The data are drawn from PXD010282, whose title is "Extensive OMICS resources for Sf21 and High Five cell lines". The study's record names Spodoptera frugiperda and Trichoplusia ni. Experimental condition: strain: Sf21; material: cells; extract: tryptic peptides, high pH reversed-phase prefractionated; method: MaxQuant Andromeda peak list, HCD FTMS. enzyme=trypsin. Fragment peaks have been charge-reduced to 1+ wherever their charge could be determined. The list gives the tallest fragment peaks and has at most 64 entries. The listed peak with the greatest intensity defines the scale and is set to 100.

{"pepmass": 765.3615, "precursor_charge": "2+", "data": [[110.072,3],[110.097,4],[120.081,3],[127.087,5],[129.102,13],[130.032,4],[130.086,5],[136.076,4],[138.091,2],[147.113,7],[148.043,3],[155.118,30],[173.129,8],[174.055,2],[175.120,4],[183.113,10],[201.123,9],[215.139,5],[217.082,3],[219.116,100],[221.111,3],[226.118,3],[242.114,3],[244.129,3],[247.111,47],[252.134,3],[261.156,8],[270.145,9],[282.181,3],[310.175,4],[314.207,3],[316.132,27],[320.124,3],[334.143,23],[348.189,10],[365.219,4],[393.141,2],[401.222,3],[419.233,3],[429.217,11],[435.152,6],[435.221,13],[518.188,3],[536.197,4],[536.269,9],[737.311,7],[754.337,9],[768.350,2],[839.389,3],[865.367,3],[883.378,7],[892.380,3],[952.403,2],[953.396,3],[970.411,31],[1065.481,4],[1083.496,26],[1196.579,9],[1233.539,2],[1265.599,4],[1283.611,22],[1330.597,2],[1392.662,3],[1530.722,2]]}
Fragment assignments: 147.113 [y1] | 261.156 [y2] | 348.189 [y3] | 435.221 [y4] | 536.269 [y5] | 754.337 [y6] | 883.378 [y7] | 970.411 [y8] | 1083.496 [y9] | 1196.579 [y10] | 1283.611 [y11] | 247.111 [b2] | 334.143 [b3] | 129.102 [y1-H2O] | 130.086 [y1-NH3] | 244.129 [y2-NH3] | 737.311 [y6-NH3] | 865.367 [y7-H2O] | 952.403 [y8-H2O] | 1065.481 [y9-H2O] | 1265.599 [y11-H2O] | 183.113 [b2-CH4SO] | 270.145 [b3-CH4SO] | 316.132 [b3-H2O] | 429.217 [b4-H2O] | 219.116 [a2] | 173.129 [int(SI-CO)] | 201.123 [int(SI)] | 217.082 [int(SE)] | 314.207 [int(SIL)] | 320.124 [int(W(+31.99)T)] | 435.152 [int(SEW(+31.99))] | 536.197 [int(SEW(+31.99)T)]
Candidate sequences:
1) M(+15.99)VSILSEW(+31.99)TSSNK, probable, 90%
Chemical formula: C64H104N16O25S
Intensity explained: 78%
Cleavages seen: 11 of 12
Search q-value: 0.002
Precursor neutral mass: 1528.708 Da